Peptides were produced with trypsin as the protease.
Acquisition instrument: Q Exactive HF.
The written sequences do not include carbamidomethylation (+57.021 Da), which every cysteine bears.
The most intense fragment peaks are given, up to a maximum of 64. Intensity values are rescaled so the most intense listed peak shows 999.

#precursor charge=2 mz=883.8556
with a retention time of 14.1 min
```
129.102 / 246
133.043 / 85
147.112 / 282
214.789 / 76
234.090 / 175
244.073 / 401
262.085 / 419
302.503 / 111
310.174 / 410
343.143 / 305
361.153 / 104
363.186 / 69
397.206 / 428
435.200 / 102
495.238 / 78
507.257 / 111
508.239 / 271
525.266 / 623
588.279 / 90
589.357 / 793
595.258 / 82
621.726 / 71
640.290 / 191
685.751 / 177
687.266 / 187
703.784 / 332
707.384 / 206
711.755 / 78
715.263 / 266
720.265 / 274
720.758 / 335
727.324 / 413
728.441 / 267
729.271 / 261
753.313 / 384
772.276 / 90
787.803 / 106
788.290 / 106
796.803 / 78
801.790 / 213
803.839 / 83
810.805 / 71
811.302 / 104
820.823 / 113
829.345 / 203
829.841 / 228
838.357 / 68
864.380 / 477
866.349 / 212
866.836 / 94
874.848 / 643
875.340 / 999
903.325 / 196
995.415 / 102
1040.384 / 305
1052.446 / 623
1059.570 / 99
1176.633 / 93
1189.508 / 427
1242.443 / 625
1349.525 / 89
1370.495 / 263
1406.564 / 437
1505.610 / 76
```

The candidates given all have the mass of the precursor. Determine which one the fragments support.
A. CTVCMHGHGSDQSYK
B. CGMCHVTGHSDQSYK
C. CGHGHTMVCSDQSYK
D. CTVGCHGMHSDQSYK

D, namely CTVGCHGMHSDQSYK.

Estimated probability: 99%
Peak assignments:
| m/z | ion |
|---|---|
| 875.340 | p-NH3 2+ |
| 874.848 | p-H2O 2+ |
| 1242.443 | b11 |
| 525.266 | y4 |
| 1052.446 | y9 |
| 864.380 | y7 |
| 1406.564 | y12 |
| 397.206 | y3 |
| 1189.508 | y10 |
| 262.085 | b2 |
| 727.324 | y6 |
| 310.174 | y2 |
| 244.073 | b2-H2O |
| 753.313 | y13 2+ |
| 720.758 | b13-NH3 2+ |
| 703.784 | y12 2+ |
| 343.143 | b3-H2O |
| 1040.384 | b9 |
| 147.112 | y1 |
| 720.265 | b13-H2O 2+ |
| 508.239 | y4-NH3 |
| 715.263 | b6 |
| 1370.495 | b12 |
| 729.271 | b13 2+ |
| 129.102 | y1-H2O |
| 801.790 | b14-H2O 2+ |
| 903.325 | b8 |
| 640.290 | y5 |
| 687.266 | a6 |
| 685.751 | b12 2+ |
| 234.090 | a2 |
| 507.257 | y4-H2O |
| 361.153 | b3 |
| 811.302 | b14 2+ 13C |
| 995.415 | y8 |
| 772.276 | b7 |
| 1349.525 | y11 |
| 133.043 | a1 |
| 803.839 | y14 2+ |
| 595.258 | y10 2+ |
| 1505.610 | y13 |
| 621.726 | b11 2+ |
| 810.805 | b14 2+ |